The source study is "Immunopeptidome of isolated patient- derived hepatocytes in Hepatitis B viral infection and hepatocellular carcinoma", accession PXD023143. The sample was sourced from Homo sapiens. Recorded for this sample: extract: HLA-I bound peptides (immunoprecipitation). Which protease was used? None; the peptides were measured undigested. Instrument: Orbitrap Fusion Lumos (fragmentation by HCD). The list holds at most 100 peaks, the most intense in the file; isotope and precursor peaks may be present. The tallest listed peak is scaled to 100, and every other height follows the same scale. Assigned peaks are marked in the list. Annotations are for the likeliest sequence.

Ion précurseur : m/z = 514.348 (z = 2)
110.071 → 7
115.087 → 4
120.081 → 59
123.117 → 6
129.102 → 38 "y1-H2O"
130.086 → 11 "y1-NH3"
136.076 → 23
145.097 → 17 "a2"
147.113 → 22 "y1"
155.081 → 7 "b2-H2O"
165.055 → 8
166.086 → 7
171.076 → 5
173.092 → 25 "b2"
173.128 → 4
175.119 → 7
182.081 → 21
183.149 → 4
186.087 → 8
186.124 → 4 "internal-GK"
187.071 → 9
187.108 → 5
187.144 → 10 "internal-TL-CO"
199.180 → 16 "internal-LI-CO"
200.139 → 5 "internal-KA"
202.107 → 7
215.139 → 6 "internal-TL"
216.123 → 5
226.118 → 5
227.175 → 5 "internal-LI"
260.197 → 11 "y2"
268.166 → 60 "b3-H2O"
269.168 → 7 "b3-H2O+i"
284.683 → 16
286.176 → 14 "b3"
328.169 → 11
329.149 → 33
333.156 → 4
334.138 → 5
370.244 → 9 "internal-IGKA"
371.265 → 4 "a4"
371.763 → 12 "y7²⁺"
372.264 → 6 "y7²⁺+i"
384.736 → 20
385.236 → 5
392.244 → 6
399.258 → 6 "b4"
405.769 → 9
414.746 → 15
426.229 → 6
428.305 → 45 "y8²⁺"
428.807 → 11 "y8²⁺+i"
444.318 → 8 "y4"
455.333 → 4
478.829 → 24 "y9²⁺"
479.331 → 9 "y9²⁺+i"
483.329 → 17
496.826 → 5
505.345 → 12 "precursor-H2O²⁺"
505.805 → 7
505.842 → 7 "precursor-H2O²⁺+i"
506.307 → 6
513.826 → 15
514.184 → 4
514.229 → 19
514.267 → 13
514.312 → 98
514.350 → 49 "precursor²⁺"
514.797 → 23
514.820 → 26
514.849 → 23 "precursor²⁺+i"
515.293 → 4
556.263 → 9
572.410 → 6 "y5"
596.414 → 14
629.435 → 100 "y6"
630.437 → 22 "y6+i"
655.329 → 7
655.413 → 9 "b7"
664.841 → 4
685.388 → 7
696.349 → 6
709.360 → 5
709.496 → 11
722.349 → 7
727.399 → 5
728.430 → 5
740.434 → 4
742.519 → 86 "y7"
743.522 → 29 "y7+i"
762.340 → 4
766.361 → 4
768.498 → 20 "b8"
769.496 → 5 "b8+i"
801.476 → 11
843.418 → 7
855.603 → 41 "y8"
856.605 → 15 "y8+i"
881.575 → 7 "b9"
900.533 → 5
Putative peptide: ATLIGKAIIK
How sure: confident, 99%
PTMs: none | Elemental formula: C48H90N12O12 | Monoisotopic mass: 1026.6801 Da | Intensity explained: 55% | Cleavages seen: 9 of 9 | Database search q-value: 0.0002 | Source protein: Vacuole membrane protein 1 (VMP1, Q96GC9) | Location: 291-300 | Organism: Homo sapiens | Neutral mass: 1026.681 Da